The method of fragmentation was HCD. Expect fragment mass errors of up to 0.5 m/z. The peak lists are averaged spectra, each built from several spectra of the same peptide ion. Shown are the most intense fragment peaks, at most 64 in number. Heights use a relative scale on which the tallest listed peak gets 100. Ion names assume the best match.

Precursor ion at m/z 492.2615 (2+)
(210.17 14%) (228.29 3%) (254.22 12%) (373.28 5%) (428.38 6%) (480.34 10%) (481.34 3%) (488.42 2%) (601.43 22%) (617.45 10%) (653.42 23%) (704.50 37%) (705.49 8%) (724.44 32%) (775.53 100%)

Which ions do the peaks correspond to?
617.45: y5; 704.50: y6; 775.53: y7; 480.34: b5; 724.44: b7; 481.34: b5 13C; 705.49: y6 13C

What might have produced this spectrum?
1. AHASLEDLK | secure

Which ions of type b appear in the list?
b5 and b7.